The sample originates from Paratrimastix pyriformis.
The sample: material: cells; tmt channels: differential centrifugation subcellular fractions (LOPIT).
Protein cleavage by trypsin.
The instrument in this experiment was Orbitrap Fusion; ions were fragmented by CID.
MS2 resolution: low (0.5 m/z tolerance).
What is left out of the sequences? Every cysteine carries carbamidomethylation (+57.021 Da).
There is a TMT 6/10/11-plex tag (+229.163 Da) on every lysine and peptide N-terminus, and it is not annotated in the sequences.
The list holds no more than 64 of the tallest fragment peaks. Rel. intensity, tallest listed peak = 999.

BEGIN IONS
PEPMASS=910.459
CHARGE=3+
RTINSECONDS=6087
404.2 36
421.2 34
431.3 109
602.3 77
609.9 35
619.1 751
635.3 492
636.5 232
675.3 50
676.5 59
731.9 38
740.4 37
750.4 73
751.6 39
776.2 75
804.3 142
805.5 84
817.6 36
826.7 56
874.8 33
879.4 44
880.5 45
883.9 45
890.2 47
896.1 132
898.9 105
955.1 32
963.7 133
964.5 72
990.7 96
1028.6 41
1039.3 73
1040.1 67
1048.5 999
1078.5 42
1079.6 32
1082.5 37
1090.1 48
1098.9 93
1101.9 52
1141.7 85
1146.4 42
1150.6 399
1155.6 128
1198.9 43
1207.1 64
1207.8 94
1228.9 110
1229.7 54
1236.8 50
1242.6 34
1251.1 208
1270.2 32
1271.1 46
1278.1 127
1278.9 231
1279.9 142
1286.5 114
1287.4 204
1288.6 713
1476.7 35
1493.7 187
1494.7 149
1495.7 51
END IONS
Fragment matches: 404.2 (y(3)-NH3), 421.2 (y(3)), 431.3 (b(2)), 619.1 (y(8)²⁺), 635.3 (y(5)), 675.3 (b(4)), 676.5 (y(9)²⁺), 740.4 (y(10)²⁺), 750.4 (y(6)), 751.6 (y(6) iso1), 804.3 (b(5)), 805.5 (b(5) iso1), 826.7 (y(12)²⁺), 879.4 (y(7)), 963.7 (y(14)²⁺), 990.7 (b(13)²⁺), 1048.5 (b(14)²⁺), 1078.5 (b(7)), 1079.6 (b(7) iso1), 1098.9 (b(15)²⁺), 1207.1 (y(18)²⁺), 1228.9 (b(17)²⁺), 1236.8 (y(8)), 1278.1 (b(18)²⁺), 1493.7 (b(11)), 1494.7 (b(11) iso1)
Possible sequences:
  SNPFECNTAQDKEDTIFVR, 0.99
Elemental formula: C112[13C]8H187N29[15N]2O39S
Theoretical neutral mass: 2728.3532 Da
Matched intensity: 51%
Backbone bonds with an ion: 15 of 18
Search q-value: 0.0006
Organism: Paratrimastix pyriformis
Measured neutral mass: 2728.355 Da